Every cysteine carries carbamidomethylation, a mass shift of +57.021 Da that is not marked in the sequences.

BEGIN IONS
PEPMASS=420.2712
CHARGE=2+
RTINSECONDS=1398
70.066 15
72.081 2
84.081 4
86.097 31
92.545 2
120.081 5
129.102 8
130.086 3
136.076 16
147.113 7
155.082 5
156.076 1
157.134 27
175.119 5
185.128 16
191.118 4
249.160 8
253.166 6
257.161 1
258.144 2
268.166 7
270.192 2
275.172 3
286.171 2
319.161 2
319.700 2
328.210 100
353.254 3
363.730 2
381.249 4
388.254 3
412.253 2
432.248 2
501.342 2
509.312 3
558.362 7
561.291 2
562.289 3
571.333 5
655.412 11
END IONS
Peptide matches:
- LAPGIIQK, secure
Calculated mass: 838.5276 Da
Intensity explained: 79%
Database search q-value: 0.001
Species: Psylliodes chrysocephalus
Peak assignments: y1 = 147.113; y2 = 275.172; y3 = 388.254; y4 = 501.342; y5 = 558.362; y6 = 655.412; y6^2 = 328.210; y7^2 = 363.730; b2 = 185.128; y1-H2O = 129.102; y1-NH3 = 130.086; y2-H2O = 257.161; y2-NH3 = 258.144; y6-NH3^2 = 319.700; a2 = 157.134; internal PG = 155.082; internal PGI = 268.166; internal PGII = 381.249; internal GIIQ = 412.253; internal PGIIQ = 509.312; immonium P = 70.066; immonium K-NH3 = 84.081; immonium L/I = 86.097

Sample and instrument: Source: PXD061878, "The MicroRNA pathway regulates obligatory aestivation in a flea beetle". Material from Psylliodes chrysocephalus was analysed. Sample conditions: material: whole body, adult females (pool of 4). The proteins had been digested by trypsin. Fragmentation: HCD; instrument: Q Exactive.